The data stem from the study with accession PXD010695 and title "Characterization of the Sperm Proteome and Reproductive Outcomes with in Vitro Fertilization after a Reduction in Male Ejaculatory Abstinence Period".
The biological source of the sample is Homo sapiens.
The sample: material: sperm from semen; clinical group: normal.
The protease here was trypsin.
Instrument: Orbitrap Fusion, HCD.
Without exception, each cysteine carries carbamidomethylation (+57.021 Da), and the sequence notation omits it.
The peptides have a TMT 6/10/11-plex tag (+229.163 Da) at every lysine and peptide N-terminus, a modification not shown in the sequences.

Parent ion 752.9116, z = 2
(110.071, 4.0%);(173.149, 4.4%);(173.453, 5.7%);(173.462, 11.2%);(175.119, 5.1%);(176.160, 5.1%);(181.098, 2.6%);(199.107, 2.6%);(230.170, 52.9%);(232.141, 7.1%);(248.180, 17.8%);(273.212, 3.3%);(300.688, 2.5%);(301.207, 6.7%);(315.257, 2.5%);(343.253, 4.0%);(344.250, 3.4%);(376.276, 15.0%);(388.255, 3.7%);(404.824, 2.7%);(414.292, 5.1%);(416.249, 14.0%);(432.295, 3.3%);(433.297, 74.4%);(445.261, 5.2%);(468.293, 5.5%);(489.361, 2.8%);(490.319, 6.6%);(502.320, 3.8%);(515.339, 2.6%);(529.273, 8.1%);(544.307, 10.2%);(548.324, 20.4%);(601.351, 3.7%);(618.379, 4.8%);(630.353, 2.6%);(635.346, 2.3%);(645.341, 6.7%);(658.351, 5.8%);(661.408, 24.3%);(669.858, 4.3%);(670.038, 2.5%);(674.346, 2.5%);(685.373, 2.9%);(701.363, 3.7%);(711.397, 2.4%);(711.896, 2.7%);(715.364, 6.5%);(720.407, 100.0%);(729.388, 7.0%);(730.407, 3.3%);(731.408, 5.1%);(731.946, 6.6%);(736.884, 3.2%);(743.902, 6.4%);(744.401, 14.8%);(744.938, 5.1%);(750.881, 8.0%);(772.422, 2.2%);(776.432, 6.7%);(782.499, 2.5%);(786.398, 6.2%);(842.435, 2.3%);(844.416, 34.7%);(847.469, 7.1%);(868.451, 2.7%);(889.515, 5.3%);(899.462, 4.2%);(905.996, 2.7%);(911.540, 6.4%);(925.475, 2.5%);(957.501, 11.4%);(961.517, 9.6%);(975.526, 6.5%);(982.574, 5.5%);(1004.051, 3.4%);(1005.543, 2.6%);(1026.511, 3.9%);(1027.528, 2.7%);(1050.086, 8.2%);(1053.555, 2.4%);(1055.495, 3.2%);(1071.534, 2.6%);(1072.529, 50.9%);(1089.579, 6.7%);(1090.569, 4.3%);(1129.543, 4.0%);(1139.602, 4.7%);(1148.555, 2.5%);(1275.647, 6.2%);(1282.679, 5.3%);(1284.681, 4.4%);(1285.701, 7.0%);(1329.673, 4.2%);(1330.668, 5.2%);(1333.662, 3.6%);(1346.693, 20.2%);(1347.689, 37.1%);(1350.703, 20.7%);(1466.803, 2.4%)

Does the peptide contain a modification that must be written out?
Yes, this peptide carries deamidation on N7.

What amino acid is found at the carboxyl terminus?
It is lysine (K).

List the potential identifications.
WQNADLN(deam)GK
How sure: very strong, 99%

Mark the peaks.
230.170 is cleaved tag; 376.276 is y1; 388.255 is a1; 416.249 is b1; 433.297 is y2; 544.307 is b2; 548.324 is y3; 630.353 is a3; 658.351 is b3; 661.408 is y4; 729.388 is b4; 743.902 is parent-H2O++; 744.401 is parent-NH3++; 776.432 is y5; 844.416 is b5; 847.469 is y6; 957.501 is b6; 961.517 is y7; 1055.495 is b7-NH3; 1072.529 is b7; 1089.579 is y8; 1129.543 is b8

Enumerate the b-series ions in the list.
b1, b2, b3, b4, b5, b6, b7 and b8.